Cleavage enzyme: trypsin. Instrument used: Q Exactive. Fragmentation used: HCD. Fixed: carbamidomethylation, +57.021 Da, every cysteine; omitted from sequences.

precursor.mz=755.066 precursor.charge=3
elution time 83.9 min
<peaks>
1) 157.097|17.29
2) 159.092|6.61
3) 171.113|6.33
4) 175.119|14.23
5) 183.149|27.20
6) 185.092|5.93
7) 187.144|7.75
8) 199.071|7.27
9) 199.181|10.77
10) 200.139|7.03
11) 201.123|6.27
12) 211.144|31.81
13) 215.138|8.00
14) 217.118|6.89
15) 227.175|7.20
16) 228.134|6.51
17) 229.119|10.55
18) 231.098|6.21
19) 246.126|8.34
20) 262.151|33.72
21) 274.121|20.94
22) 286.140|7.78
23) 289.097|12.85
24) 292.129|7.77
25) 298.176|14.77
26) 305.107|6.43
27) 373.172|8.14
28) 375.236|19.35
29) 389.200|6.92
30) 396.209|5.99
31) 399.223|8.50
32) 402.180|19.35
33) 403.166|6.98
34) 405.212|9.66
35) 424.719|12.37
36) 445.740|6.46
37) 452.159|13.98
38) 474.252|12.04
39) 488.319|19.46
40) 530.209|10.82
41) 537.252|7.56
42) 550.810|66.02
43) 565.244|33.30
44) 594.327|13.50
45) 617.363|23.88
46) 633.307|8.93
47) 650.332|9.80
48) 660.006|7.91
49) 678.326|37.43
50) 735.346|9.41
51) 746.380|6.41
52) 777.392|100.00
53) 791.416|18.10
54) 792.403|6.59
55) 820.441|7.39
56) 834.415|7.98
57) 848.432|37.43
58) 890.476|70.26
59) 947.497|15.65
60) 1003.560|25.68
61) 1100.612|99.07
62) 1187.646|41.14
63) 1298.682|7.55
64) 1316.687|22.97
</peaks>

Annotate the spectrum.
y1 +R (175.119), y2 +S (262.151), y3 +L (375.236), y4 +I (488.319), y5 +E (617.363), y6 +C (777.392), y6(2+) (389.200), y7 +I (890.476), y7(2+) (445.740), y8 +L (1003.560), y9 +P (1100.612), y9(2+) (550.810), y10 +S (1187.646), y10(2+) (594.327), y11 +E (1316.687), b2 +LC (274.121), b3 +Q (402.180), b4 +Y (565.244), b5 +I (678.326), b6 +L (791.416), b7 +G (848.432), b8 +V (947.497), y11-H2O (1298.682), y11-NH3(2+) (650.332), a2 (246.126), a4 (537.252), a7 (820.441), int(GV) (157.097), int(LG) (171.113), int(PL-CO) (183.149), int(SP) (185.092), int(IL-CO) (199.181), int(LS) (201.123), int(PL) (211.144), int(IL) (227.175), int(VE) (229.119), int(GVE) (286.140), int(CQ) (289.097), int(QY) (292.129), int(SPL) (298.176), int(GVES) (373.172), int(LGVE) (399.223), int(ICE) (403.166), int(QYI) (405.212), int(CQY) (452.159)

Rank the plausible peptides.
LCQYILGVESPLICEILSR (confidence 99%)

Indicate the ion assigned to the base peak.
m/z 777.392 = y6; the last 6 residues (CEILSR), charge 1+.

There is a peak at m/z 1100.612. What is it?
That's y9 at m/z 1100.612, in other words the last 9 residues (PLICEILSR), charge 1+.

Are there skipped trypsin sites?
No, none.